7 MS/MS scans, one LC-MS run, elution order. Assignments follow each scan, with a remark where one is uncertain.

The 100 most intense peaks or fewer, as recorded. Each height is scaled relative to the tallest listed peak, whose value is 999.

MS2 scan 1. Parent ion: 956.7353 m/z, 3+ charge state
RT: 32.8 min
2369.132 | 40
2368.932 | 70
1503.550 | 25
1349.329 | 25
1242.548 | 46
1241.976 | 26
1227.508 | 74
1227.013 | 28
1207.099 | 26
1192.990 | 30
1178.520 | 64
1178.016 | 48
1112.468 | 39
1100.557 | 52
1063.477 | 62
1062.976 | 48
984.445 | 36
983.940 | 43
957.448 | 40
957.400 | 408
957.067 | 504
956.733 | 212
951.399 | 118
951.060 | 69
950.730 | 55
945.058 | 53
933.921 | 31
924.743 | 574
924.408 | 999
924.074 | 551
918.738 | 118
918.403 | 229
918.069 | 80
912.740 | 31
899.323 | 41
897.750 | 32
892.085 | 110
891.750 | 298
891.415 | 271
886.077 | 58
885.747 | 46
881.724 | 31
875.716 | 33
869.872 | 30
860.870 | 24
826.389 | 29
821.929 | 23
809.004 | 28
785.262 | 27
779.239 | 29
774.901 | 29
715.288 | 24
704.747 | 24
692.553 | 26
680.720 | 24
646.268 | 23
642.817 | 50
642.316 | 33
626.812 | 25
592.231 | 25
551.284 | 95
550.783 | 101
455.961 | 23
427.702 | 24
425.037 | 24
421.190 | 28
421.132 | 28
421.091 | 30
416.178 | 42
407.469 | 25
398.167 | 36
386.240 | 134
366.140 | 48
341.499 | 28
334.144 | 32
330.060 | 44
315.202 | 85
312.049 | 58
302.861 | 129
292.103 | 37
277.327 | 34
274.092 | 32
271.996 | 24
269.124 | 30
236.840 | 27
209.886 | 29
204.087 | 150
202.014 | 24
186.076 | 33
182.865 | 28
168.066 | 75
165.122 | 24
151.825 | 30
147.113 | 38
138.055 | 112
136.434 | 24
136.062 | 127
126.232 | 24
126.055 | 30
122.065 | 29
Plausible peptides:
- AGSAETESATKAS[+79.9663]TDNS[+79.9663]PSSKAEDAPAK (tentative, 45%)
- AGSAETESATKAST[+79.9663]DNS[+79.9663]PSSKAEDAPAK (speculative, 25%)
- AGSAETESAT[+79.9663]KASTDNS[+79.9663]PSSKAEDAPAK (speculative, 15%)
Peak annotations for the leading candidate: y1 (147.11), b4-H2O (269.12), y3 (315.20), y4 (386.24), b5-H2O (398.17), b5 (416.18), y11^2 (550.78), y11^2 13C (551.28), y13-H3PO4^2 (642.32), y13-H3PO4^2 13C (642.82), b7 (646.27), b8-H2O (715.29), precursor-H3PO4^3 (924.07), precursor-H3PO4^3 13C (924.41), precursor-H3PO4^3 13C2 (924.74), precursor-H2O^3 (950.73), precursor-H2O^3 13C (951.06), precursor-H2O^3 13C2 (951.40), precursor^3 (956.73), precursor^3 13C (957.07), precursor^3 13C2 (957.40), y19-H3PO4^2 (983.94), y19-H3PO4^2 13C (984.45), y21-H3PO4^2 (1062.98), y21-H3PO4^2 13C (1063.48), y11 (1100.56), y23-H3PO4^2 (1178.02), y23-H3PO4^2 13C (1178.52), b24-H3PO4^2 (1192.99), y23^2 (1227.01), y23^2 13C (1227.51), b24^2 (1241.98), y24-H3PO4^2 (1242.55)

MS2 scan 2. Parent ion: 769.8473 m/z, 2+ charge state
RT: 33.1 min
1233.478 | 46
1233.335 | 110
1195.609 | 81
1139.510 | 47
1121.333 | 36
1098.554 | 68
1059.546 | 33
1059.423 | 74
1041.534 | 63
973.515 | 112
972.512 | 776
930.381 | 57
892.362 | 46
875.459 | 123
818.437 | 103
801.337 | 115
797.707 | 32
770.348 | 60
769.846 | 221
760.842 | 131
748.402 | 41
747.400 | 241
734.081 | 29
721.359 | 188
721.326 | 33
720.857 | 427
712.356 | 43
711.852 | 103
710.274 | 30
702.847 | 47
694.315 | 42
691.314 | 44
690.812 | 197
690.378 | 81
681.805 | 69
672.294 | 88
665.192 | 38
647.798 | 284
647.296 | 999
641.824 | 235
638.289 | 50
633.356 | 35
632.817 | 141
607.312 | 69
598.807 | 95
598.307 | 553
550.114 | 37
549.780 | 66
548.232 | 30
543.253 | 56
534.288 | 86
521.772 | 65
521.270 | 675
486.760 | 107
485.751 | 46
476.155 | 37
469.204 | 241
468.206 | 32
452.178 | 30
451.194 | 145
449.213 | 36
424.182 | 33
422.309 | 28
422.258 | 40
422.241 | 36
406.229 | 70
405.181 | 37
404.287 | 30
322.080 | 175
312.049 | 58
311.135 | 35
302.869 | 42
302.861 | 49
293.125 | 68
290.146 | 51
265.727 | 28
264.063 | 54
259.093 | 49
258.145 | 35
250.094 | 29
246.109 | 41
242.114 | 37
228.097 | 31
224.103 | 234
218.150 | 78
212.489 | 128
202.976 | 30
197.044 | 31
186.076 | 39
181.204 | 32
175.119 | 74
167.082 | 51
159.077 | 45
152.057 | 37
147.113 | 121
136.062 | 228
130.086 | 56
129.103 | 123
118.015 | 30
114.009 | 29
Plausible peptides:
- TGSPGS[+79.9663]PGAGGVQSTAK (firm, 99%)
Peak annotations: y1-H2O (129.10), y1-NH3 (130.09), y1 (147.11), b2 (159.08), y2 (218.15), internal-GSP-H2O (224.10), b3-H2O (228.10), internal-GSP (242.11), b3 (246.11), internal-PGS[+79.9663] (322.08), y4 (406.23), b6-H3PO4 (469.20), internal-PGS[+79.9663]PG (476.16), y11^2 (486.76), y12-H3PO4^2 (521.27), y12-H3PO4^2 13C (521.77), y5 (534.29), y13-H3PO4^2 (549.78), y14-H3PO4^2 (598.31), y14-H3PO4^2 13C (598.81), y6 (633.36), y14-H2O^2 (638.29), y15-H3PO4^2 (641.82), y14^2 (647.30), y14^2 13C (647.80), y15-H2O^2 (681.81), y7 (690.38), y15^2 (690.81), y15^2 13C (691.31), b9-H3PO4 (694.32), precursor-H3PO4^2 (720.86), precursor-H3PO4^2 13C (721.36), y8 (747.40), y8 13C (748.40), precursor-H2O^2 (760.84), precursor^2 (769.85), precursor^2 13C (770.35), y9 (818.44), y10 (875.46), y11 (972.51), y11 13C (973.52), y12-H3PO4 (1041.53), y13-H3PO4 (1098.55), y12 (1139.51), y14-H3PO4 (1195.61)

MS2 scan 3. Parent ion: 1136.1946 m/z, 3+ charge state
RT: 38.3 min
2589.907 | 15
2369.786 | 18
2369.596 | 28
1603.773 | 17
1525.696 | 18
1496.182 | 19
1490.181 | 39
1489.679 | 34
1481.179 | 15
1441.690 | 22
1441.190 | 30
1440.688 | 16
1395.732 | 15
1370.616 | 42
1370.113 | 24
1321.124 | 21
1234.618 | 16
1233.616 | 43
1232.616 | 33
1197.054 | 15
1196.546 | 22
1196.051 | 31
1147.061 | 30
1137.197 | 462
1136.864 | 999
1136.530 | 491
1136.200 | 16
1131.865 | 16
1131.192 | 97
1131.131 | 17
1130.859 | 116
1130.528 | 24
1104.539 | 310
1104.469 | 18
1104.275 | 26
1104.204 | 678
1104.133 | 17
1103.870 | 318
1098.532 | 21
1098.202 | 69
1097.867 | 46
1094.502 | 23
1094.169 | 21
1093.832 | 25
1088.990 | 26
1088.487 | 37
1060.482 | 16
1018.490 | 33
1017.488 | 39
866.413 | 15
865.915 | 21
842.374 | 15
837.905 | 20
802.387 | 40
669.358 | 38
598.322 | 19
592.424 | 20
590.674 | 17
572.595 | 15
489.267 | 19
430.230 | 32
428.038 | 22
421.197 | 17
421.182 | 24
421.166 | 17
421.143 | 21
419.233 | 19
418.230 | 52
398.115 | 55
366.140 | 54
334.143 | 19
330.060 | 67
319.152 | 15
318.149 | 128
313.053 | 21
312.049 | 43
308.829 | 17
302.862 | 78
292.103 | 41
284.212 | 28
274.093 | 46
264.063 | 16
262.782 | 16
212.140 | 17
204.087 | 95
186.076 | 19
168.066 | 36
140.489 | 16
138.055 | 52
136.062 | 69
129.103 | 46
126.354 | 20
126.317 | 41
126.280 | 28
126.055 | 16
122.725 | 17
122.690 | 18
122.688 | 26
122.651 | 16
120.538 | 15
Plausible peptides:
- KTEAPAAPAAQETKS[+79.9663]DGAPASDSKPGSSEAAPSSK (tentative, 55%)
- KTEAPAAPAAQET[+79.9663]KSDGAPASDSKPGSSEAAPSSK (speculative, 35%)
Peak annotations for the leading candidate: y1-H2O (129.10), b2-H2O (212.14), y4 (418.23), y4 13C (419.23), b4 (430.23), y5 (489.27), b6 (598.32), b7 (669.36), y19^2 (865.92), y19^2 13C (866.41), y11 (1017.49), y11 13C (1018.49), precursor-NH3^3 (1130.53), precursor^3 (1136.20), y13 (1232.62), y13 13C (1233.62), y13 13C2 (1234.62)

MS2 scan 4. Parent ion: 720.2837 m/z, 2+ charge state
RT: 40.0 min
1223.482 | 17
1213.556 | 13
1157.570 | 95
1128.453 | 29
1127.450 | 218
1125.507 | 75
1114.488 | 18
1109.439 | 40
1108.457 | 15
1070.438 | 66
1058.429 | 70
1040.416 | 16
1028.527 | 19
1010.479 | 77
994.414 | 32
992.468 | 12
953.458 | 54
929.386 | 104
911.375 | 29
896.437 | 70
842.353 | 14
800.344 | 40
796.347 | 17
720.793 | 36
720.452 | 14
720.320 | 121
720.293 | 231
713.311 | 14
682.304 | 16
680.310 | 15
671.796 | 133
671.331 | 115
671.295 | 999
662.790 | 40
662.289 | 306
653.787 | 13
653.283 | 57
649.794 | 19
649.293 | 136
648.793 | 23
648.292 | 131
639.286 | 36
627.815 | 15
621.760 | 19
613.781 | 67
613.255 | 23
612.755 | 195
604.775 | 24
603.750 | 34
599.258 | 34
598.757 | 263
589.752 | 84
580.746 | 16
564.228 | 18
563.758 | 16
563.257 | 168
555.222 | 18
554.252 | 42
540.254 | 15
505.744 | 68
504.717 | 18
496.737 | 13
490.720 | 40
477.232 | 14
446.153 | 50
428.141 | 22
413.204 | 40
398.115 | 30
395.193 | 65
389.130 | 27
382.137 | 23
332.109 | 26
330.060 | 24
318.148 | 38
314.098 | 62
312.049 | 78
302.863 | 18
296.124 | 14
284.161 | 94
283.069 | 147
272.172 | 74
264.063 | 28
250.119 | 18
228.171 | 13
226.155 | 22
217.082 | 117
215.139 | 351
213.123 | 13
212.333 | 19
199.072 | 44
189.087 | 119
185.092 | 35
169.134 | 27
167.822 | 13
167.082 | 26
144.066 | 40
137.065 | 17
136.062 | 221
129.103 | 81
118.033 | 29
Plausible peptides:
- DTDGGPKEEES[+79.9663]PV (firm, 99%)
Peak annotations: a2 (189.09), b2-H2O (199.07), y2 (215.14), b2 (217.08), internal-PK (226.16), y3-H3PO4 (284.16), b3-H2O (314.10), b3 (332.11), y3 (382.14), b4 (389.13), y4-H3PO4 (413.20), b5-H2O (428.14), b5 (446.15), y9-H3PO4^2 (477.23), y10-H3PO4^2 (505.74), y11-H3PO4^2 (563.26), y11-H3PO4^2 13C (563.76), b11-H3PO4^2 (564.23), b12-H3PO4^2 (612.76), b12-H3PO4^2 13C (613.26), y12-H3PO4^2 (613.78), b7 (671.30), b8 (800.34), y8-H3PO4 (896.44), b9-H2O (911.38), b9 (929.39), y9-H3PO4 (953.46), y8 (994.41), y10-H3PO4 (1010.48), b10-H2O (1040.42), b10 (1058.43), y10 (1108.46), y11-H3PO4 (1125.51), b11-H3PO4 (1127.45), b11-H3PO4 13C (1128.45), y11 (1223.48)

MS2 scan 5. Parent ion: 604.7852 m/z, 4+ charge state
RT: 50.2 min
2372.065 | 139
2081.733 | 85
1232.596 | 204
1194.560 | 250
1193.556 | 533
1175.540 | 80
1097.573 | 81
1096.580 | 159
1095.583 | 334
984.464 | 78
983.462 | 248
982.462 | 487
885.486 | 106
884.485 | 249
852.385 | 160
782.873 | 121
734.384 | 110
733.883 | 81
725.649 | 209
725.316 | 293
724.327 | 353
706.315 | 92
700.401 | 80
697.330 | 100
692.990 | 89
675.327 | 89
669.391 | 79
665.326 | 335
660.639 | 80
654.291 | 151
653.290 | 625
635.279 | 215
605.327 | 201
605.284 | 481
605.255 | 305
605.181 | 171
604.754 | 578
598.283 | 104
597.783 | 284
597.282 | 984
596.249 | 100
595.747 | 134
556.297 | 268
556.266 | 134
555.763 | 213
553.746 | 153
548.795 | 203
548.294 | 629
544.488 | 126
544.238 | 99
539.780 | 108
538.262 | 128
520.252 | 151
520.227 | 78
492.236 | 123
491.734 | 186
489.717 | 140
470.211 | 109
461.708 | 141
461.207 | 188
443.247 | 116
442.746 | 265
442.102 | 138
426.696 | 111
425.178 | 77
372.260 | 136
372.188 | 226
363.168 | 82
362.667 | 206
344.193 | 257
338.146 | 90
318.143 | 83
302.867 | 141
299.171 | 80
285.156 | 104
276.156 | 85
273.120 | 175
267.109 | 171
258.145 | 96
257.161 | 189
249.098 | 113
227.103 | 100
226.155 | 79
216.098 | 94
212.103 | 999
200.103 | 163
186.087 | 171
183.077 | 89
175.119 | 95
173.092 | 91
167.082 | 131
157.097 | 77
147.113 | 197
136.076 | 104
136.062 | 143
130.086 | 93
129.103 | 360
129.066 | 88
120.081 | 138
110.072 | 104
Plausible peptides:
- EHASIDAQSGAGVPNPSTSAS[+79.9663]PKK (fair, 75%)
- EHASIDAQSGAGVPNPSTS[+79.9663]ASPKK (speculative, 20%)
Peak annotations for the leading candidate: immonium H (110.07), internal-GA (129.07), y1-H2O (129.10), y1-NH3 (130.09), y1 (147.11), internal-GV (157.10), internal-GAG (186.09), internal-AQ (200.10), internal-PN (212.10), internal-QS (216.10), internal-PK (226.16), b2-H2O (249.10), b2 (267.11), internal-QSG (273.12), internal-GAGV (285.16), b6-H2O^2 (318.14), b3 (338.15), b7^2 (362.67), b7^2 13C (363.17), y3 (372.26), b4 (425.18), b8^2 (426.70), y9-H3PO4^2 (442.75), y9-H3PO4^2 13C (443.25), b9-H2O^2 (461.21), b9-H2O^2 13C (461.71), b9^2 (470.21), b10-H2O^2 (489.72), y9^2 (491.73), y9^2 13C (492.24), b5-H2O (520.25), b5 (538.26), y11-H3PO4^2 (548.29), y11-H3PO4^2 13C (548.80), b12-H2O^2 (553.75), y11^2 (597.28), y11^2 13C (597.78), y11^2 13C2 (598.28), b6-H2O (635.28), b6 (653.29), b6 13C (654.29), y13^2 (675.33), y6 (697.33), y7-H3PO4 (700.40), b7-H2O (706.32), b7 (724.33), y16-H3PO4^2 (733.88), y16-H3PO4^2 13C (734.38), y16^2 (782.87), b8 (852.39), y9-H3PO4 (884.49), y9-H3PO4 13C (885.49), y9 (982.46), y9 13C (983.46), y9 13C2 (984.46), y11-H3PO4 (1095.58), y11-H3PO4 13C (1096.58), y11-H2O (1175.54), y11 (1193.56), y11 13C (1194.56)

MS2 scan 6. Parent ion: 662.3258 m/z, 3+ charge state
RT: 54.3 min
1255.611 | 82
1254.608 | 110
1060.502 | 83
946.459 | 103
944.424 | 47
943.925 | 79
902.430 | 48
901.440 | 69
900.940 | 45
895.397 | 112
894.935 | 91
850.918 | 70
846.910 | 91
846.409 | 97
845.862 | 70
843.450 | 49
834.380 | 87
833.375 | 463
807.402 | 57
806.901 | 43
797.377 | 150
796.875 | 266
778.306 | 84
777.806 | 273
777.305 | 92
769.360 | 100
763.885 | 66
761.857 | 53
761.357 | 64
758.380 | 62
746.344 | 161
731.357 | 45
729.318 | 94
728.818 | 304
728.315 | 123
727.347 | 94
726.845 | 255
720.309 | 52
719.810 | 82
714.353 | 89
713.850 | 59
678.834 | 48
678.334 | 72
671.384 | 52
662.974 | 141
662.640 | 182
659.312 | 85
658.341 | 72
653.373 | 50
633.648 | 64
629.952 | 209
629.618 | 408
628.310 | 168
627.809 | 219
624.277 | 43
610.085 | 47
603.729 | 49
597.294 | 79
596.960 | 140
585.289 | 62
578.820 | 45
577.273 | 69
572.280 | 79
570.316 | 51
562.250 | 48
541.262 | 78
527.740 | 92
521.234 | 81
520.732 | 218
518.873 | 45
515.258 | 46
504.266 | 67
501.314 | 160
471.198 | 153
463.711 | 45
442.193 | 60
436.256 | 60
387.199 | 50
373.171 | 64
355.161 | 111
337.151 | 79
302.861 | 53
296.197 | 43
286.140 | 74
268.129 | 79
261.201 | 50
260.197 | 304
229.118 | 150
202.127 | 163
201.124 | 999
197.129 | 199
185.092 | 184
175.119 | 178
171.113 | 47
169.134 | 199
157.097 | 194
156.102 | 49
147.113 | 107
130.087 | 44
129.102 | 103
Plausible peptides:
- SPTSSVATPSSTIST[+79.9663]PTKR (fair, 65%)
- SPTSSVATPSSTIS[+79.9663]TPTKR (speculative, 35%)
Peak annotations for the leading candidate: a2 (157.10), y1 (175.12), b2 (185.09), b3-H2O (268.13), b3 (286.14), b4-H2O (355.16), b4 (373.17), b5-H2O (442.19), y4 (501.31), b6-H2O (541.26), y11-H3PO4^2 (578.82), y11^2 (627.81), y11^2 13C (628.31), y6-H3PO4 (671.38), y12^2 (678.33), y12^2 13C (678.83), y13^2 (713.85), y13^2 13C (714.35), b8 (731.36), y6 (769.36), y15^2 (806.90), y15^2 13C (807.40), y17^2 (900.94), y17^2 13C (901.44), y11 (1254.61), y11 13C (1255.61)

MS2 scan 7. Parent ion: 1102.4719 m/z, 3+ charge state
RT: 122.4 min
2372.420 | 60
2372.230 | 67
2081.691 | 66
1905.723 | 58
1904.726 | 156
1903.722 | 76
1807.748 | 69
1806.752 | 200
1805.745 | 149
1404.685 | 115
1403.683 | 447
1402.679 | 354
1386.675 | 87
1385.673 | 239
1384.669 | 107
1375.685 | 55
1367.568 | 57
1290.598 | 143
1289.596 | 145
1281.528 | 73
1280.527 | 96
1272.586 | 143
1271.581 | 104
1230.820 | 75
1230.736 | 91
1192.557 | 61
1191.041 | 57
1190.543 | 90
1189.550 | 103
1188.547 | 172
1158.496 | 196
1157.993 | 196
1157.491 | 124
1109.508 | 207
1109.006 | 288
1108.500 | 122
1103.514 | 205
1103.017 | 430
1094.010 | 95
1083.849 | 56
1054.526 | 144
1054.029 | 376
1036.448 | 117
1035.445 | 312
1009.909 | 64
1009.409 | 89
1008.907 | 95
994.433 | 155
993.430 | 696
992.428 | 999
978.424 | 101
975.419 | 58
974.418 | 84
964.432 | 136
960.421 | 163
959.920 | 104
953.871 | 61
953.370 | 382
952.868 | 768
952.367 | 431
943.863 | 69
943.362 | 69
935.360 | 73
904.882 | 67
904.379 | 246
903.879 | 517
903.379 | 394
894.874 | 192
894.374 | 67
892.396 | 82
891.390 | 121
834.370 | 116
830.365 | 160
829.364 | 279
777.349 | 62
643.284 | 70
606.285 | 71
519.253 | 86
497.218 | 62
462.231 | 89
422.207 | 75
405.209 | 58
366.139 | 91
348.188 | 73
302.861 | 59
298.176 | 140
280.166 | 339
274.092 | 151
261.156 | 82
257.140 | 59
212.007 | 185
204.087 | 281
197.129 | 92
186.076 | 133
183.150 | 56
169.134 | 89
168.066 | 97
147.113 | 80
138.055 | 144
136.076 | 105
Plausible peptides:
- HFTEQWYPVTLPTGS[+79.9663]GGSGGMGSGGGGGSGGGSGGK (fair, 75%)
- HFTEQWYPVTLPTGSGGS[+79.9663]GGMGSGGGGGSGGGSGGK (speculative, 15%)
- HFTEQWYPVTLPT[+79.9663]GSGGSGGMGSGGGGGSGGGSGGK (speculative, 10%)
Peak annotations for the leading candidate: immonium Y (136.08), y1 (147.11), internal-PV-CO (169.13), internal-PV (197.13), a2 (257.14), y3 (261.16), internal-PVT-H2O (280.17), internal-PVT (298.18), y4 (348.19), y5 (405.21), y6 (462.23), b4-H2O (497.22), y7 (519.25), y8 (606.29), b5 (643.28), y11 (777.35), b6 (829.36), b6 13C (830.37), y12 (834.37), y13 (891.39), y13 13C (892.40), y25-H3PO4^2 (903.38), y25-H3PO4^2 13C (903.88), y25-H3PO4^2 13C2 (904.38), y25-H3PO4^2 13C3 (904.88), y25-H2O^2 (943.36), y25-H2O^2 13C (943.86), y25^2 (952.37), y25^2 13C (952.87), y25^2 13C2 (953.37), y25^2 13C3 (953.87), y26-H3PO4^2 (959.92), y14-H2O (960.42), a7 (964.43), b7-H2O (974.42), b7-H2O 13C (975.42), y14 (978.42), b7 (992.43), b7 13C (993.43), b7 13C2 (994.43), y26^2 (1008.91), y26^2 13C (1009.41), y26^2 13C2 (1009.91), y15 (1035.45), y15 13C (1036.45), y29-H3PO4^2 (1108.50), y29-H3PO4^2 13C (1109.01), y29-H3PO4^2 13C2 (1109.51), y29^2 (1157.49), y29^2 13C (1157.99), y29^2 13C2 (1158.50), b9 (1188.55), b9 13C (1189.55), b10-H2O (1271.58), b10-H2O 13C (1272.59), y18 (1280.53), y18 13C (1281.53), b10 (1289.60), b10 13C (1290.60), y19 (1367.57), b11-H2O (1384.67), b11 (1402.68), b11 13C (1403.68), b11 13C2 (1404.69), y25-H3PO4 (1805.75), y25-H3PO4 13C (1806.75), y25-H3PO4 13C2 (1807.75), y25 (1903.72), y25 13C (1904.73), y25 13C2 (1905.72)

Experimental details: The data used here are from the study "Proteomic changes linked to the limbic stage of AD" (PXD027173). Derived from Homo sapiens. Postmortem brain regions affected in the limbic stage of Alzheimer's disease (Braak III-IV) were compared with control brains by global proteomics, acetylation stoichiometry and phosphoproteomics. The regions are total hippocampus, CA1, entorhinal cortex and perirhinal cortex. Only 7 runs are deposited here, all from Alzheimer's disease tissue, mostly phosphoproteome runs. Peptides were generated by digestion with trypsin. Acquisition: HCD on Q Exactive HF.